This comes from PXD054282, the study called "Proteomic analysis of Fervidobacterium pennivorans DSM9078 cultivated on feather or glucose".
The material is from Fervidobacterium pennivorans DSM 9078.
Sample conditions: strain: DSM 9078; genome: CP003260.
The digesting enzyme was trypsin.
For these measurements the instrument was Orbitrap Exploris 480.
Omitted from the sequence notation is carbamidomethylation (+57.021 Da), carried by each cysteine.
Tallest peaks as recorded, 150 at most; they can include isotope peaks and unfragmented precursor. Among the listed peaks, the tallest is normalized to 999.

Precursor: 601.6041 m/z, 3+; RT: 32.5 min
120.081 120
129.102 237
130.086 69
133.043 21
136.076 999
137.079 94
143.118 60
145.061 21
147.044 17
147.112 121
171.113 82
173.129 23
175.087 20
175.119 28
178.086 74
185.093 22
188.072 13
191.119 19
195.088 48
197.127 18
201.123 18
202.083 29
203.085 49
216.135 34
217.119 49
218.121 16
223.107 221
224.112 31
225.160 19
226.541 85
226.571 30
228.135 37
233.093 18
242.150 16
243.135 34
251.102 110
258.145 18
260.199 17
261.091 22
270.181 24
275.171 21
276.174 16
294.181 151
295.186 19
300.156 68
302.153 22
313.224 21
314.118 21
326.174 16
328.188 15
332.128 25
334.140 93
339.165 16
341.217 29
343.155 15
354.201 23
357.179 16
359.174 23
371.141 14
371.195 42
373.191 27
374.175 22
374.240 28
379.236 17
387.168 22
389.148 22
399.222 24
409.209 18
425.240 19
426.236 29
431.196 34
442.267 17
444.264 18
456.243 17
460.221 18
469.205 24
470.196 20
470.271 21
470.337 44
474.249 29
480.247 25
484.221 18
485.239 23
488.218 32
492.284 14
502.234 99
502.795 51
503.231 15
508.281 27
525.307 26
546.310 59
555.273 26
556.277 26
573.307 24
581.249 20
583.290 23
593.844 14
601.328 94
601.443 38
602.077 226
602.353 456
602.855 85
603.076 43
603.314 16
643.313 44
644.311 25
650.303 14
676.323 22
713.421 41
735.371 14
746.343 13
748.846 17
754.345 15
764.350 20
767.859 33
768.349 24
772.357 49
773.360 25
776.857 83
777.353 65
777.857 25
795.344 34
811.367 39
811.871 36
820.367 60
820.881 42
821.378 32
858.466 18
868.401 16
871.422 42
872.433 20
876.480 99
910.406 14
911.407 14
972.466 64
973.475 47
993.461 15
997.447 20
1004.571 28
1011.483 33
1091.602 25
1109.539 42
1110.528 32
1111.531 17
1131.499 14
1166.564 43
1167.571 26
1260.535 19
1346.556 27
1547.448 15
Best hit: YSGGSNAGHTVEYGEFK - confident
Molecular formula: C79H111N21O28
Monoisotopic mass: 1801.7907 Da
Explained intensity: 47%
Protein match: Adenylosuccinate synthetase (purA, H9UDX1)
Protein's organism: Fervidobacterium pennivorans
Neutral mass: 1801.790 Da
Ions assigned: 136.08: Y immonium; 129.10: y1-H2O+; 223.11: a2+; 294.18: y2+; 147.11: y1+; 120.08: F immonium; 251.10: b2+; 137.08: Y immonium isotope; 334.14: internal GEF; 776.86: y15++; 130.09: y1-NH3+; 777.35: y15++ isotope; 972.47: y8+; 820.37: y16++; 772.36: y6+; 195.09: internal GH; 973.48: y8+ isotope; 643.31: y5+; 1166.56: y10+; 1109.54: y9+; 871.42: y7+; 811.37: y16-H2O++; 811.87: y16-H2O++ isotope; 767.86: y15-H2O++; 224.11: a2+ isotope; 202.08: internal SN; 1167.57: y10+ isotope; 555.27: y9++; 480.25: y4+; 773.36: y6+ isotope; 644.31: y5+ isotope; 777.86: y15++ 2nd isotope; 768.35: y15-NH3++; 173.13: internal TV-CO; 676.32: y12++; 145.06: internal SG; 872.43: y7+ isotope; 295.19: y2+ isotope; 201.12: internal TV; 233.09: b2-H2O+; 276.17: y2-H2O+; 754.35: y6-H2O+